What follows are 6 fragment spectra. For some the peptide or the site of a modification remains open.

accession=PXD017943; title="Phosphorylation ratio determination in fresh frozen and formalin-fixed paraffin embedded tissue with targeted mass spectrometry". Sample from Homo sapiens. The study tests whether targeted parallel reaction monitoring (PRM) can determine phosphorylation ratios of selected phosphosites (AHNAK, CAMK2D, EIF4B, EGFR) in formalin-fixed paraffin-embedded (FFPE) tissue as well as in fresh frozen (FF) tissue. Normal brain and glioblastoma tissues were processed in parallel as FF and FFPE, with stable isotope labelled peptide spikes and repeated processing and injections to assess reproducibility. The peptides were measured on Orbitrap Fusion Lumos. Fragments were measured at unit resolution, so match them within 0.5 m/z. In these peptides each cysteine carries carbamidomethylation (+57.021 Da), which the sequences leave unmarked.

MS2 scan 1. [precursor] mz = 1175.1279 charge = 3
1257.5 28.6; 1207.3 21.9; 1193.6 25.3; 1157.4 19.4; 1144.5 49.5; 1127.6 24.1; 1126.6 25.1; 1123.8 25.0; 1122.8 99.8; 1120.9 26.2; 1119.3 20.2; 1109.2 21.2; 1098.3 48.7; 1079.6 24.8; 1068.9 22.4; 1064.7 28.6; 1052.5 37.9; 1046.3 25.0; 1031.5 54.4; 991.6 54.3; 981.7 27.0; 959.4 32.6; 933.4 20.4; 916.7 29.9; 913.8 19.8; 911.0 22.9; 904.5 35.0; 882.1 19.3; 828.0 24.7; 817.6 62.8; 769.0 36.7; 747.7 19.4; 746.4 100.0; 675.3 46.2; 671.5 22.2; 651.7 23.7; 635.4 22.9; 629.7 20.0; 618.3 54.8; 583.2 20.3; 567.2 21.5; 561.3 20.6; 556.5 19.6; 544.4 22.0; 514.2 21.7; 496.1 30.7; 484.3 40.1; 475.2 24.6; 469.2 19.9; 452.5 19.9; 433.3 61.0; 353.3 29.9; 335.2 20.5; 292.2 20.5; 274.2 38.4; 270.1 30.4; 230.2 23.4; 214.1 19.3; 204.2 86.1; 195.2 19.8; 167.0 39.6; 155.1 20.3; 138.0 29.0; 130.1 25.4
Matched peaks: 433.3 (y4) | 561.3 (y5 +Q) | 618.3 (y6 +G) | 675.3 (y7 +G) | 746.4 (y8 +A) | 817.6 (y9 +A) | 904.5 (y10 +S) | 991.6 (y11 +S) | 214.1 (b2 +RG) | 496.1 (b4 +S[+79.9663]D) | 567.2 (b5 +A) | 1031.5 (b9) | 1144.5 (b10 +L) | 1257.5 (b11 +L) | 544.4 (y5-NH3) | 469.2 (b5-H3PO4) | 933.4 (b9-H3PO4) | 1126.6 (b10-H2O) | 1193.6 (b21-H2O++) | 353.3 (a3)
Match: RGS[+79.9663]DASDFDLLETQSACS[+79.9663]DTSESSAAGGQGNSR
Reliability: 0.25
Other possibilities: RGS[+79.9663]DASDFDLLETQS[+79.9663]ACSDTSESSAAGGQGNSR, probability 0.20; RGS[+79.9663]DASDFDLLETQSACSDT[+79.9663]SESSAAGGQGNSR, probability 0.15; RGS[+79.9663]DASDFDLLET[+79.9663]QSACSDTSESSAAGGQGNSR, probability 0.15; none of these, probability 0.25
The peaks do not settle the modification site.

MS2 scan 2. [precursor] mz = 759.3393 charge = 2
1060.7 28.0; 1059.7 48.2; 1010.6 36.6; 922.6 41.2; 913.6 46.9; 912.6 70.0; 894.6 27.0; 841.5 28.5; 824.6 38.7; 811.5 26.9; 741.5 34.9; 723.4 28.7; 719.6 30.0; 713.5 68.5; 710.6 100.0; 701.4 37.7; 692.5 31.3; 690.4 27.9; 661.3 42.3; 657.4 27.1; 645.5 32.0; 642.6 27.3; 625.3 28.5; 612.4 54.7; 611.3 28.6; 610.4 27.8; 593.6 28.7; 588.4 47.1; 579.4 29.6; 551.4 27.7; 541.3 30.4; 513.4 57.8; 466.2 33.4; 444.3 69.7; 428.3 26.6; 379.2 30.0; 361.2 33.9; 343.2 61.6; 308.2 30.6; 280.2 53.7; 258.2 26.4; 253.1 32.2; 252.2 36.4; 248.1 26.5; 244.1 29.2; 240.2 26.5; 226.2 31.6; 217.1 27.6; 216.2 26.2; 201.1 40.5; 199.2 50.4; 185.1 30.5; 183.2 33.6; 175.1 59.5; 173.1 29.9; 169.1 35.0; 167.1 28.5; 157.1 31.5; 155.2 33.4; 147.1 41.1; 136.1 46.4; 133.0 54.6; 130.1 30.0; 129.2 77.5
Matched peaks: 147.1 (y1 +K) | 444.3 (y4 +PAE) | 611.3 (y5 +S[+79.9663]) | 811.5 (y7 +TV) | 1010.6 (y9 +AQ) | 201.1 (b2 +LS) | 361.2 (b3 +C) | 579.4 (b5 +FA) | 129.2 (y1-H2O) | 258.2 (y2-H2O) | 513.4 (y5-H3PO4) | 612.4 (y6-H3PO4) | 713.5 (y7-H3PO4) | 841.5 (y8-H3PO4) | 912.6 (y9-H3PO4) | 610.4 (y11-H3PO4++) | 183.2 (b2-H2O) | 343.2 (b3-H2O) | 690.4 (b6-NH3) | 173.1 (a2) | 551.4 (a5) | 710.6 (precursor-H3PO4++) | 913.6 (y9-H3PO4 M+1)
Match: LSCFAQTVS[+79.9663]PAEK
Reliability: 0.99
Other possibilities: none
PTMs: phosphorylation on S9
Formula: C62H101N16O24PS
Cleavages seen: 8 of 12
From protein: Fascin (FSCN1, Q16658)
Location: 119-131

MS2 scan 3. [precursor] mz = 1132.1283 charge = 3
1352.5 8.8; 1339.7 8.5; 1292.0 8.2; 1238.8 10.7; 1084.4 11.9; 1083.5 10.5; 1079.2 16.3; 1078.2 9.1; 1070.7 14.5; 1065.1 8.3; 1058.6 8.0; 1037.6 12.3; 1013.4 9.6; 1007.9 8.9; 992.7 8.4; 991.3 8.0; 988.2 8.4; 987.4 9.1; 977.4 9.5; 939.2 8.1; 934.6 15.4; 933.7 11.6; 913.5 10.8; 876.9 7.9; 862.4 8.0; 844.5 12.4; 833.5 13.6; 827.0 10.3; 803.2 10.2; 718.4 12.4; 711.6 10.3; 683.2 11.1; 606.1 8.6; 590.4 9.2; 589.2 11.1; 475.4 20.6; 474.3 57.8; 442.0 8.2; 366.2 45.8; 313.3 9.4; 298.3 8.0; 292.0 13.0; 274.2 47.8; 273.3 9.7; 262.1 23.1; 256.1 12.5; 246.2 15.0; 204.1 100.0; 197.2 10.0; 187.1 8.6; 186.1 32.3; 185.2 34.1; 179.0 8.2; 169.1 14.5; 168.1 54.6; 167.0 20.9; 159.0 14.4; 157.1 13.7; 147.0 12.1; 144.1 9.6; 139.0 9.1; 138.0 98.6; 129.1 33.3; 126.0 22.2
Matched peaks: none
Match: none found

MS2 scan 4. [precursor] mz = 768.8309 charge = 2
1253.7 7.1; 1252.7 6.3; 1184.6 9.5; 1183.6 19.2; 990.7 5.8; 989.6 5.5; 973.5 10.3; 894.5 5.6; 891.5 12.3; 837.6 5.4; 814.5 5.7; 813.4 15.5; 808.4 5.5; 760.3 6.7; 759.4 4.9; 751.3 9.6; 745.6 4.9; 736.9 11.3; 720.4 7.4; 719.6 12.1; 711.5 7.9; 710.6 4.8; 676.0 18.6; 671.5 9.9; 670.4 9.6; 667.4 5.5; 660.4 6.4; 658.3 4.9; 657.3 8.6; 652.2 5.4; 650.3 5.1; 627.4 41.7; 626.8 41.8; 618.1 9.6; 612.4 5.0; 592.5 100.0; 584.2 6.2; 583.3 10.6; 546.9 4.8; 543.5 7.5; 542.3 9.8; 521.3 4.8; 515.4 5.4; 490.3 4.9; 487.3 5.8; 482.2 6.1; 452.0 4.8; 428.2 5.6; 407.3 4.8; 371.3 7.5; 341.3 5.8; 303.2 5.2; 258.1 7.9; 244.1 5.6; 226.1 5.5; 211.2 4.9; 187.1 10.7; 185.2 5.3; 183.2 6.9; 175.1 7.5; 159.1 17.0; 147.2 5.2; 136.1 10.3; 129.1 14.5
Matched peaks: 175.1 (y1 +R) | 542.3 (y4 +HTE) | 657.3 (y5 +D) | 813.4 (y7 +GV) | 407.3 (y7++) | 973.5 (y8 +C) | 487.3 (y8++) | 627.4 (y10++ +S[+79.9663]L) | 676.0 (y11++ +P) | 187.1 (b2 +SV) | 1252.7 (y11-H3PO4) | 626.8 (y11-H3PO4++) | 159.1 (a2) | 814.5 (y7 M+1)
Match: SVPS[+79.9663]LCGVDHTER
Reliability: 0.95
Other possibilities: none
PTMs: phosphorylation on S4
Formula: C59H98N19O25PS
Cleavages seen: 7 of 12
From protein: Protein kinase C gamma type (PRKCG, P05129)
Location: 145-157

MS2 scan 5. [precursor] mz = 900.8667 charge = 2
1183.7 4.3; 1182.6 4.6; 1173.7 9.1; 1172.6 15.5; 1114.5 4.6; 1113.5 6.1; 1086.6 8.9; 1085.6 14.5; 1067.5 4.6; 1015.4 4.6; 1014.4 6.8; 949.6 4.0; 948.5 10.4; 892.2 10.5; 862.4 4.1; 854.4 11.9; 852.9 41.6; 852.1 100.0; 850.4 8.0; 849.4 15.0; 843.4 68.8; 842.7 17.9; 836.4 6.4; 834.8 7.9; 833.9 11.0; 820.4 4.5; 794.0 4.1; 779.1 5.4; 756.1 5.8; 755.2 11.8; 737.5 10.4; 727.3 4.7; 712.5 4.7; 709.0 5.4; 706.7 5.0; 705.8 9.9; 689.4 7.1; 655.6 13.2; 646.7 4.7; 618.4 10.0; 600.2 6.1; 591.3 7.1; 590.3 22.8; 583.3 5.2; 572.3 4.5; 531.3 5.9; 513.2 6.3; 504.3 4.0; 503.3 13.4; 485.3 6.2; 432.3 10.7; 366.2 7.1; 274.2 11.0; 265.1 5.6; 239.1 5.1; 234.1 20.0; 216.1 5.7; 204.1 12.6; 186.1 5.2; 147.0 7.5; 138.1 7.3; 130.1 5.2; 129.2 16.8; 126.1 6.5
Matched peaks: 147.0 (y1 +K) | 234.1 (y2 +S) | 531.3 (b4) | 618.4 (b5 +S) | 755.2 (b6 +H) | 854.4 (b7 +V) | 1014.4 (b8 +C) | 1113.5 (b9 +V) | 129.2 (y1-H2O) | 216.1 (y2-H2O) | 432.3 (y4-H2O) | 689.4 (y7-H3PO4) | 849.4 (y8-H3PO4) | 948.5 (y9-H3PO4) | 1085.6 (y10-H3PO4) | 1172.6 (y11-H3PO4) | 705.8 (y13-H3PO4++) | 513.2 (b4-H2O) | 600.2 (b5-H2O) | 1182.6 (b10-H3PO4) | 265.1 (a2) | 366.2 (a3) | 727.3 (a6) | 503.3 (a4 or y5-H2O) | 590.3 (y6-H3PO4 or a5) | 852.1 (precursor-H3PO4++) | 756.1 (b6 M+1) | 850.4 (y8-H3PO4 M+1) | 949.6 (y9-H3PO4 M+1) | 1015.4 (b8 M+1) | 1086.6 (y10-H3PO4 M+1) | 1114.5 (b9 M+1) | 1173.7 (y11-H3PO4 M+1)
Match: EYTHSHVCVS[+79.9663]ASESK
Reliability: 0.45
Other possibilities: EYTHSHVCVSAS[+79.9663]ESK, probability 0.35; EYTHSHVCVSASES[+79.9663]K, probability 0.15
The peaks do not settle the modification site.
From protein: Kinesin-like protein KIF1A (KIF1A, Q12756)
Location: 1466-1480

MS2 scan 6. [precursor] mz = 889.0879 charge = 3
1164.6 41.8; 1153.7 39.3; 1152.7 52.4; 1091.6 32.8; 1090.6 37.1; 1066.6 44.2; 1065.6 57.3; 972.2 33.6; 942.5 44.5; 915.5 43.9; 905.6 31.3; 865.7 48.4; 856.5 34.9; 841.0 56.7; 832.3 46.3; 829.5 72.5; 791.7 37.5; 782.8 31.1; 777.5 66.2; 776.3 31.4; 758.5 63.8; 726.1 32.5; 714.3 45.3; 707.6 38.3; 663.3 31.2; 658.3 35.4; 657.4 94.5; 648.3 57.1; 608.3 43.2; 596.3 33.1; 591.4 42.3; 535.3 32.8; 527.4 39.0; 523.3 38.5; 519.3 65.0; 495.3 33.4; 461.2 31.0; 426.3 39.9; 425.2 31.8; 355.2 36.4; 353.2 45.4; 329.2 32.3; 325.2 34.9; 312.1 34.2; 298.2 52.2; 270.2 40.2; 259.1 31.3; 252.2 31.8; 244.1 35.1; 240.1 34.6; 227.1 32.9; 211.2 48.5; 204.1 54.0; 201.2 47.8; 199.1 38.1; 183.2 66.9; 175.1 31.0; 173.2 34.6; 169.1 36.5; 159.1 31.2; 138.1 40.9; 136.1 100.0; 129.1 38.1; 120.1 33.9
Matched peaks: 519.3 (y4) | 648.3 (y5 +E) | 1065.6 (y9) | 1164.6 (y10 +V) | 841.0 (y14++) | 201.2 (b2 +IS) | 129.1 (y1-H2O) | 173.2 (a2) | 905.6 (y15++ or y8) | 120.1 (immonium F) | 136.1 (immonium Y) | 1066.6 (y9 M+1)
Match: ISSLDQLVEGES[+79.9663]YVCGSIEPFKK
Reliability: 0.55
Other possibilities: ISS[+79.9663]LDQLVEGESYVCGSIEPFKK, probability 0.30; IS[+79.9663]SLDQLVEGESYVCGSIEPFKK, probability 0.10
The peaks do not settle the modification site.
From protein: Serine/threonine-protein kinase DCLK1 (DCLK1, O15075)
Location: 117-139